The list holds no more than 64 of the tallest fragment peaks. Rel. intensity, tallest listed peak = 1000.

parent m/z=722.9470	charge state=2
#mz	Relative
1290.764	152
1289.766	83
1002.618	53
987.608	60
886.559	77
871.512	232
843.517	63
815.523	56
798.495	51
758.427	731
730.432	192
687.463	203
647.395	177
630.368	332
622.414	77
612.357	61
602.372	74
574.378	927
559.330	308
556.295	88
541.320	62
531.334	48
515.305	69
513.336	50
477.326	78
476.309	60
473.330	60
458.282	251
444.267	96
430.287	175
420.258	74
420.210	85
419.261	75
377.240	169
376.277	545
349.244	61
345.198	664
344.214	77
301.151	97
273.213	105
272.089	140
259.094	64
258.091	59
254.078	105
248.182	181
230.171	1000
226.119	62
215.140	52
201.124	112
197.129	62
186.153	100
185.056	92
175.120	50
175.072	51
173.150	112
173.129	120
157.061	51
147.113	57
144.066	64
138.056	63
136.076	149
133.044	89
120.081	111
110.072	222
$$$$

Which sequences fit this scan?
- (tmt)-N(deam)ITAQLPTK(tmt) (99%)

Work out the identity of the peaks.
{"376.277": "y1+", "477.326": "y2+", "574.378": "y3+", "687.463": "y4+", "815.523": "y5+", "886.559": "y6+", "987.608": "y7+", "345.198": "b1+", "458.282": "b2+", "559.330": "b3+", "630.368": "b4+", "758.427": "b5+", "871.512": "b6+", "798.495": "y5-NH3+", "541.320": "b3-H2O+", "612.357": "b4-H2O+", "430.287": "a2+", "531.334": "a3+", "602.372": "a4+", "730.432": "a5+", "843.517": "a6+", "197.129": "internal IT-H2O", "215.140": "internal IT", "301.151": "internal TAQ", "230.171": "intact tag"}